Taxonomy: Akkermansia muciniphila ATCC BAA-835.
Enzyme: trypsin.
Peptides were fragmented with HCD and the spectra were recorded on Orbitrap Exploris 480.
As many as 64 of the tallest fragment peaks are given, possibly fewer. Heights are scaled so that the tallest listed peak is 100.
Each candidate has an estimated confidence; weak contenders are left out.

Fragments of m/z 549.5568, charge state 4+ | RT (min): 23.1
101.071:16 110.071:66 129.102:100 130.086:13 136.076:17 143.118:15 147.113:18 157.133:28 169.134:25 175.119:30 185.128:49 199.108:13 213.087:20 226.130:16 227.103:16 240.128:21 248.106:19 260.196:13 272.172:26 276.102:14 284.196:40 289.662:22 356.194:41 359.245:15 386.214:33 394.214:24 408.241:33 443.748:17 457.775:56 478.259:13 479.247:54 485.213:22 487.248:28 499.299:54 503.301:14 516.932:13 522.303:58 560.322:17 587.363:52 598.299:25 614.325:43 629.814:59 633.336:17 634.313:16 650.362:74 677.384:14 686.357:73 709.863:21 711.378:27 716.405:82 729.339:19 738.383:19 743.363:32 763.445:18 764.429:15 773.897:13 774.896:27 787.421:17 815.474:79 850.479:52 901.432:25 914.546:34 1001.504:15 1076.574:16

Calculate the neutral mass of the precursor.
2194.198 Da; that is (m/z − 1.00728) times 4.

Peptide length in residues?
The peptide is 19 residues long.

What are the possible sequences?
RGQHVVSKLNPESLQYLAR (prob. 99%)

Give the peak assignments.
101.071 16 immonium Q
110.071 66 immonium H
129.102 100 n/a
130.086 13 n/a
136.076 17 immonium Y
143.118 15 n/a
147.113 18 n/a
157.133 28 n/a
169.134 25 n/a
175.119 30 y1
185.128 49 n/a
199.108 13 n/a
213.087 20 n/a
226.130 16 n/a
227.103 16 n/a
240.128 21 b4^2
248.106 19 n/a
260.196 13 n/a
272.172 26 n/a
276.102 14 n/a
284.196 40 n/a
289.662 22 b5^2
356.194 41 n/a
359.245 15 n/a
386.214 33 n/a
394.214 24 n/a
408.241 33 n/a
443.748 17 n/a
457.775 56 n/a
478.259 13 b13^3
479.247 54 b4
485.213 22 n/a
487.248 28 n/a
499.299 54 n/a
503.301 14 b9^2
516.932 13 n/a
522.303 58 y4
560.322 17 b10^2
587.363 52 n/a
598.299 25 n/a
614.325 43 n/a
629.814 59 n/a
633.336 17 y5-NH3
634.313 16 n/a
650.362 74 y5
677.384 14 b6
686.357 73 n/a
709.863 21 n/a
711.378 27 n/a
716.405 82 y12^2
729.339 19 n/a
738.383 19 n/a
743.363 32 n/a
763.445 18 y6
764.429 15 n/a
773.897 13 n/a
774.896 27 n/a
787.421 17 n/a
815.474 79 n/a
850.479 52 y7
901.432 25 n/a
914.546 34 n/a
1001.504 15 n/a
1076.574 16 y9
Apparently also in the isolation window: FAHEIMLAAKSGGGDPDLNPR/4 at m/z 549.78, with 272.17 y2, 386.21 y3, 485.21 b4, 499.30 y4, 598.30 b5, 614.33 y5, 711.38 y6, 729.34 b6